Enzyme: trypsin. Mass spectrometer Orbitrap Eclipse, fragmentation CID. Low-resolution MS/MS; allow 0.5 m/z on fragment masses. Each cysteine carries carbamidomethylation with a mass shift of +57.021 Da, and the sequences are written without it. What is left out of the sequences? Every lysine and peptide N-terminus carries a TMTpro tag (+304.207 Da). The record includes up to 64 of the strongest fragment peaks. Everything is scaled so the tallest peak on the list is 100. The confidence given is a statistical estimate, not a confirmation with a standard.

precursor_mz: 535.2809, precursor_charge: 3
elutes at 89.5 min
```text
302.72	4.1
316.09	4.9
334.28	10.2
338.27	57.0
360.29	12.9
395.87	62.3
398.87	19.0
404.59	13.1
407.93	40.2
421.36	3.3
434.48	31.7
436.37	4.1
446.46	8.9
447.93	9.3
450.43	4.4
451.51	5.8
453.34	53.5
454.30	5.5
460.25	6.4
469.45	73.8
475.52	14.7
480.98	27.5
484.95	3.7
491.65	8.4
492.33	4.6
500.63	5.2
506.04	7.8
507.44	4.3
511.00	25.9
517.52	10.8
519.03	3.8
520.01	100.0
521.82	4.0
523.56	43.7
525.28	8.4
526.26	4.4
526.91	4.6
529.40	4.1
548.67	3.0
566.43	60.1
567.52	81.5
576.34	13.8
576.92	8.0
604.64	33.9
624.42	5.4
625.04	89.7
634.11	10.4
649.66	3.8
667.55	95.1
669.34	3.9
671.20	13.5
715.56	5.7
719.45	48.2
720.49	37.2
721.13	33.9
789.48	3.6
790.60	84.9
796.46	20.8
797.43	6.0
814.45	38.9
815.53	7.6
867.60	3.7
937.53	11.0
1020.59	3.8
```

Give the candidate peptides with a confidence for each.
VAEDAFTLDYR
Match confidence: 0.99

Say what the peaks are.
520.01 = b7 2+, 667.55 = y5, 625.04 = b9-H2O 2+, 790.60 = b5, 567.52 = b8-H2O 2+, 469.45 = b6 2+, 395.87 = b5 2+, 566.43 = y4, 338.27 = y2, 453.34 = y3, 719.45 = b4, 407.93 = y6 2+, 814.45 = y6, 604.64 = b3, 511.00 = b7-H2O 2+, 398.87 = y6-H2O 2+, 475.52 = b2, 576.34 = b8 2+ or a3, 404.59 = b1, 360.29 = b4 2+, 937.53 = b6, 634.11 = b9 2+, 334.28 = y5 2+, 815.53 = y6 13C, 715.56 = b10 2+, 454.30 = y3 13C, 436.37 = y3-NH3, 867.60 = y7-H2O

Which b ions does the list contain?
b1, b2, b3, b4, b5, b6, b7, b9 and b10.

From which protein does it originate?
Tubby-related protein 1 (Tulp1, Q9Z273), residues 510 to 520.